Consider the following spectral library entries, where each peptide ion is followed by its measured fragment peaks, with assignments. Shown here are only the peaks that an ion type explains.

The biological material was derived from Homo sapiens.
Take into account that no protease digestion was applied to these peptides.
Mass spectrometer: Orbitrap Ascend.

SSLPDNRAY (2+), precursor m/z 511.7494
'136.076','0.066' (Y immonium);
'182.082','0.021' (y1);
'270.145','0.066' (b3-H2O);
'424.718','0.024' (y7(2+));
'523.262','0.126' (y4);
'621.264','0.019' (y5-NH3);
'638.289','0.044' (y5);
'735.343','1.000' (y6);
'848.427','0.020' (y7)
Conf.: near certain

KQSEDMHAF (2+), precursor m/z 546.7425
'110.071','0.242' (H immonium);
'166.087','0.074' (y1);
'237.123','0.066' (y2);
'239.151','0.104' (b2-H2O);
'240.135','0.119' (b2-NH3);
'257.162','0.049' (b2);
'374.182','0.065' (y3);
'538.229','0.142' (prec-NH3(2+));
'588.267','0.098' (b5);
'719.306','0.293' (b6);
'836.328','0.208' (y7);
'856.364','0.711' (b7);
'927.393','0.298' (b8);
'947.362','0.145' (y8-NH3);
'964.385','0.095' (y8);
'1092.478','1.000' (prec)
Conf.: near certain

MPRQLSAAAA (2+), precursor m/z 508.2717
'143.082','0.041' (y2-H2O);
'161.092','0.167' (y2);
'385.202','0.044' (b3);
'626.343','0.058' (b5);
'653.373','0.084' (int PRQLSA);
'713.377','0.095' (b6);
'756.420','0.157' (a7);
'766.406','0.102' (b7-H2O);
'784.415','0.531' (b7);
'827.456','0.293' (a8);
'855.451','1.000' (b8);
'926.491','0.100' (b9)
Conf.: near certain

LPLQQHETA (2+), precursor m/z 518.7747
'110.071','0.075' (H immonium);
'183.150','0.146' (a2);
'191.103','0.084' (y2);
'211.145','0.081' (b2);
'457.206','0.071' (y4);
'604.323','0.041' (int PLQQH);
'695.314','0.058' (y6-H2O);
'696.296','0.057' (y6-NH3);
'713.322','0.099' (y6);
'717.405','0.152' (b6);
'733.363','0.226' (int PLQQHE);
'808.397','0.068' (y7-H2O);
'826.407','0.219' (y7);
'846.447','0.261' (b7);
'905.444','0.250' (y8-H2O);
'923.458','1.000' (y8);
'947.498','0.132' (b8);
'1036.546','0.727' (prec)
Conf.: near certain